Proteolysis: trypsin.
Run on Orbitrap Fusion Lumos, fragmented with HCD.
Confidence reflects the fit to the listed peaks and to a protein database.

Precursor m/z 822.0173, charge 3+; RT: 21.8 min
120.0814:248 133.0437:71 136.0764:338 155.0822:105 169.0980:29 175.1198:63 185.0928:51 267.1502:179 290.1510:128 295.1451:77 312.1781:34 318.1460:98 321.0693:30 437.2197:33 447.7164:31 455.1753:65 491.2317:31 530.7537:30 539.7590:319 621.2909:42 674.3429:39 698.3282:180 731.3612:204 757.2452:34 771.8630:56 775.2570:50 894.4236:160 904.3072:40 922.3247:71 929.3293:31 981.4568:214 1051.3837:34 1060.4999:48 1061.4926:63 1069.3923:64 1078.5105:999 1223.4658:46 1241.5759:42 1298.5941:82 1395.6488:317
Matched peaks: imm(F) (120.0814), imm(C(cam)) (133.0437), imm(Y) (136.0764), int PG (155.0822), y1 (175.1198), int PS (185.0928), a2 (267.1502), b2 (295.1451), y2 (312.1781), int PGY (318.1460), int C(+57.02)C(+57.02) (321.0693), y7++ (447.7164), b3 (455.1753), y8++ (491.2317), y9-H2O++ (530.7537), y9++ (539.7590), y10++ (621.2909), y5 (674.3429), y12++ (698.3282), y6 (731.3612), y13++ (771.8630), y7 (894.4236), b7-H2O (904.3072), b7 (922.3247), y8 (981.4568), b8-H2O (1051.3837), y9-H2O (1060.4999), y9-NH3 (1061.4926), b8 (1069.3923), y9 (1078.5105), b10 (1223.4658), y10 (1241.5759), y11 (1298.5941), y12 (1395.6488)
Sequence: FFC(+57.02)C(+57.02)GSYFPGYPSYGTNFHR
Confidence: near certain
Also possible: none in contention
Modifications: carbamidomethylation on C3 and carbamidomethylation on C4 | Intensity explained: 94% | Backbone bonds with an ion: 13 of 19 | Observed mass: 2463.030 Da